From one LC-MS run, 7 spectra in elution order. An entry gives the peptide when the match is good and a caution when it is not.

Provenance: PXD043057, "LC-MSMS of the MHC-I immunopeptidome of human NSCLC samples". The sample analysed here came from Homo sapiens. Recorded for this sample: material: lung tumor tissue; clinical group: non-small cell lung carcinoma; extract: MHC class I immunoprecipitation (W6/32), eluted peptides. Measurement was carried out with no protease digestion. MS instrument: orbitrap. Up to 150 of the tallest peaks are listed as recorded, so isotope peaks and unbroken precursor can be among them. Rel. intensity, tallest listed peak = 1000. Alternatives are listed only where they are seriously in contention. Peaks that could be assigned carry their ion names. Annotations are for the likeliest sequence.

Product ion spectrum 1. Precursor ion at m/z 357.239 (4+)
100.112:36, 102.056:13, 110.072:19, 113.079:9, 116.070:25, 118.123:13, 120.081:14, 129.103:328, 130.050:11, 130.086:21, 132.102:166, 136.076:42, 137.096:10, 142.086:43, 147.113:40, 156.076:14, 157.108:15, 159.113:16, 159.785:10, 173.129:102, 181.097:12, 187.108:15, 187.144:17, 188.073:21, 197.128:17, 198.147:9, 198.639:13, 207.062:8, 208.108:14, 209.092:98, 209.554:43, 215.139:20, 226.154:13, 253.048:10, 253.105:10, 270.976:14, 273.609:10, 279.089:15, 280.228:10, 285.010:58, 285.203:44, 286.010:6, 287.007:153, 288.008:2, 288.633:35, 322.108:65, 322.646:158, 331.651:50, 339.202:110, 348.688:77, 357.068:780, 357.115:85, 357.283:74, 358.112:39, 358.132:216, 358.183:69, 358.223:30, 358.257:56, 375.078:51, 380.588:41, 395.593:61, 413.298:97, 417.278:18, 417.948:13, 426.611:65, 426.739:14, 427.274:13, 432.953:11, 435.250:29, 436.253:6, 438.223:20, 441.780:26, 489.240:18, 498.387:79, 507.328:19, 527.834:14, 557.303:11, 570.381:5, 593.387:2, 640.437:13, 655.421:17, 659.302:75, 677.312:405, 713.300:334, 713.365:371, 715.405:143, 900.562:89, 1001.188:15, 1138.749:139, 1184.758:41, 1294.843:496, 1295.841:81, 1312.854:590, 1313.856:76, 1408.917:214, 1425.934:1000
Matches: no peptide assigned

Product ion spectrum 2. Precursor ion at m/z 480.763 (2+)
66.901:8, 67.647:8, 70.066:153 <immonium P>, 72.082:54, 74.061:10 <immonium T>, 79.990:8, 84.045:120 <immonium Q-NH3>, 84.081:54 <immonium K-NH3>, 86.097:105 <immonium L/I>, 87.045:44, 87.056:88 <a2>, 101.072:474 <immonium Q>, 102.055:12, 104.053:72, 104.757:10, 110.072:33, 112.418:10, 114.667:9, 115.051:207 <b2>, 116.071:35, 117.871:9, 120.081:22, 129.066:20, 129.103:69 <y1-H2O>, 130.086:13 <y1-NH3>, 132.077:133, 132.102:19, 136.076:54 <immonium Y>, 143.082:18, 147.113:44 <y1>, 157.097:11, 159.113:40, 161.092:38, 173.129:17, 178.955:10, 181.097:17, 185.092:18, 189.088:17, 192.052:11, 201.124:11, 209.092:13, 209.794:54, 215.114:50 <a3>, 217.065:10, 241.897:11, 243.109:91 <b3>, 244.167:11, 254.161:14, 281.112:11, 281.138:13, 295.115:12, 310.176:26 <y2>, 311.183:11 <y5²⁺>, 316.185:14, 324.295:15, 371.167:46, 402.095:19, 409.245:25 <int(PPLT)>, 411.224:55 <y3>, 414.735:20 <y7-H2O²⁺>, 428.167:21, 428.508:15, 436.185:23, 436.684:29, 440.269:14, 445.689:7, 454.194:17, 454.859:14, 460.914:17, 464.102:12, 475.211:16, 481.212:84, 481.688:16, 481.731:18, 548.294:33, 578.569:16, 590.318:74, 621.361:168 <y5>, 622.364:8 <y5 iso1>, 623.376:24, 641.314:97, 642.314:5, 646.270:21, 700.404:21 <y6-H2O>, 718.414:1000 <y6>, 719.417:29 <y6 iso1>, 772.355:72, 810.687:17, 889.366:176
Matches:
#1 GGQPPLTYK (very likely)
PTMs: none | Bond coverage: 6 of 8 | Source protein: Cryptochrome-1 (CRY1, Q16526)

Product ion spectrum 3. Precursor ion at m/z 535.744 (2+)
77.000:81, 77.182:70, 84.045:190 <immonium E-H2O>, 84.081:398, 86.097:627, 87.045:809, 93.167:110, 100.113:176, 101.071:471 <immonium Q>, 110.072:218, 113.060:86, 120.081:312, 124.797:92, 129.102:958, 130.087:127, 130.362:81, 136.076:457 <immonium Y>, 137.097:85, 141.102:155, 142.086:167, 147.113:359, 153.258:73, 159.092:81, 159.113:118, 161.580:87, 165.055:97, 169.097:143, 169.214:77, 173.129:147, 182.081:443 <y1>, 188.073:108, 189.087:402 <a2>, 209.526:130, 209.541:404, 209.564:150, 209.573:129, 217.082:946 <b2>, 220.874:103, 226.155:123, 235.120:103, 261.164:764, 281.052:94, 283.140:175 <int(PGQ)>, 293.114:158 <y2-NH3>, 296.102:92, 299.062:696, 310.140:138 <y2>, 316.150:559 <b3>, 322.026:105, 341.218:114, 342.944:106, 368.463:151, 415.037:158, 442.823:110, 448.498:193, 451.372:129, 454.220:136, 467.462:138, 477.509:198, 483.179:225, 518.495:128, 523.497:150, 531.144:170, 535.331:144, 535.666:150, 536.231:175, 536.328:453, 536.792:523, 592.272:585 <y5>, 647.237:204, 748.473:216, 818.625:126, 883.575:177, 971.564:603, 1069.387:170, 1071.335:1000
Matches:
#1 SEVYPGQQY (very likely)
PTMs: none | Bond coverage: 5 of 8 | Source protein: Zinc finger MIZ domain-containing protein 2 (ZMIZ2, Q8NF64)

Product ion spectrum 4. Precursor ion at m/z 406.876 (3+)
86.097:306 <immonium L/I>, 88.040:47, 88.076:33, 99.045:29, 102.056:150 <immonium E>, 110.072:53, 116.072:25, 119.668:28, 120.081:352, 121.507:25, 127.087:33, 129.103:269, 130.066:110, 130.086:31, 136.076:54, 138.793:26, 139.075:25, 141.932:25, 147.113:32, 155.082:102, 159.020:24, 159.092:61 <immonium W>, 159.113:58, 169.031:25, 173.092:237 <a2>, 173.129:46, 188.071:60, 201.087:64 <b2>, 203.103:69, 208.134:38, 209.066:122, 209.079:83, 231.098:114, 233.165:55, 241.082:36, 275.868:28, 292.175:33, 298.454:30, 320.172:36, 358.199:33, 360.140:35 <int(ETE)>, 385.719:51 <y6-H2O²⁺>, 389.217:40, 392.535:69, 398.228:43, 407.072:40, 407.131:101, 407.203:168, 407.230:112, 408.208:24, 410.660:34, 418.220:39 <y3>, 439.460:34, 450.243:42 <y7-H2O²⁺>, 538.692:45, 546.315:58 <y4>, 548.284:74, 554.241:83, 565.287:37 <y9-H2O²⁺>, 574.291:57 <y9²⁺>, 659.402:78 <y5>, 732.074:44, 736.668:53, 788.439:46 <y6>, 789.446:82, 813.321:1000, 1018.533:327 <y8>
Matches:
#1 AETEELKGRW (near certain)
PTMs: none | Bond coverage: 6 of 9 | Source protein: FYVE, RhoGEF and PH domain-containing protein 2 (FGD2, Q7Z6J4)

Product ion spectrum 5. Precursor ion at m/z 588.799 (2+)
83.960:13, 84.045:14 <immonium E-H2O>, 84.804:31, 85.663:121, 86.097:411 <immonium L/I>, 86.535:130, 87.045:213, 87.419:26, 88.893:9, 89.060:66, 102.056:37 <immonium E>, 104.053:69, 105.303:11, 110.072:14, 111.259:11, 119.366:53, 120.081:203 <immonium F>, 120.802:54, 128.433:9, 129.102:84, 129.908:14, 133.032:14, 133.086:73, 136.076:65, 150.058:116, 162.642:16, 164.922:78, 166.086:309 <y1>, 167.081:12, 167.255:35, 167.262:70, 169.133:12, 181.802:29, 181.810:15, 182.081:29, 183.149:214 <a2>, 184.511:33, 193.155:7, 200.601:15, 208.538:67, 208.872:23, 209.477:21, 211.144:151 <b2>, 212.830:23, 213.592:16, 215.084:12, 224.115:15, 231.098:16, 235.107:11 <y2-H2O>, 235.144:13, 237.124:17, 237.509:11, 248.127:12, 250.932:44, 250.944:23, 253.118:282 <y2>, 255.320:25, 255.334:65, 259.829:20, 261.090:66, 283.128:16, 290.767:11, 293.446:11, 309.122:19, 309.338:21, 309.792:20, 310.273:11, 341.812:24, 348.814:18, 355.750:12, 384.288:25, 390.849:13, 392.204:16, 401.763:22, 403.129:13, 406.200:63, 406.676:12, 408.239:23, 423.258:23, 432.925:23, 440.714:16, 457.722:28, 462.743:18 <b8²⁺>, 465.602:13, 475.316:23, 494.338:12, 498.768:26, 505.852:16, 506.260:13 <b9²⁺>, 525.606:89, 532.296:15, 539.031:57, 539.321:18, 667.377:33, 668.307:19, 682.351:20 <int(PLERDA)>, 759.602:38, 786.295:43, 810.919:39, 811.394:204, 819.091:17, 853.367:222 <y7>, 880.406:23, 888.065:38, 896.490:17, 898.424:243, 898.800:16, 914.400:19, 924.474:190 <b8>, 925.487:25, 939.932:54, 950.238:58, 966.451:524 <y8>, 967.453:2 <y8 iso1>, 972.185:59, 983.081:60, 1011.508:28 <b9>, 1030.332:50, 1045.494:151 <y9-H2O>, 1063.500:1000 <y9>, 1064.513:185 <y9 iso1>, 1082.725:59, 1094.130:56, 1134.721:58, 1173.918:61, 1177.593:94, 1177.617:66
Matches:
#1 LPLERDAESF (very likely)
PTMs: none | Bond coverage: 5 of 9 | Source protein: M-phase inducer phosphatase 2 (CDC25B, P30305)

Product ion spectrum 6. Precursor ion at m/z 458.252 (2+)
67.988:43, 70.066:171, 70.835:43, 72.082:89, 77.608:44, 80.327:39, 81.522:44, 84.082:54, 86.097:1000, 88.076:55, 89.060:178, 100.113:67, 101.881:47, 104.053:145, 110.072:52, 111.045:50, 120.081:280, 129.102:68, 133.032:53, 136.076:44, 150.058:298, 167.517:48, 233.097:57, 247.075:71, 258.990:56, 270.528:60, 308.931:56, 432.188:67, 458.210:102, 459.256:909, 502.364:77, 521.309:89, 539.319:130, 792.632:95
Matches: no reliable match

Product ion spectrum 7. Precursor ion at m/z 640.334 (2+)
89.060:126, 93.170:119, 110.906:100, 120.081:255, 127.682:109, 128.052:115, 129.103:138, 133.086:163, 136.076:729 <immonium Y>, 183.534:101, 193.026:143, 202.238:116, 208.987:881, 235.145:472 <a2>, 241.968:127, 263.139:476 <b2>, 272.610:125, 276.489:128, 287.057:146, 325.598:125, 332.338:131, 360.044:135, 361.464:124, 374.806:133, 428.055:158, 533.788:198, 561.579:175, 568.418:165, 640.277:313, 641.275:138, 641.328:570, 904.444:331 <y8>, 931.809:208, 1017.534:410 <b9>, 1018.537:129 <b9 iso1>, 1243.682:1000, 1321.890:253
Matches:
#1 VYLVEGEQVLM (long shot)
#2 LEGNLETFLFP (long shot)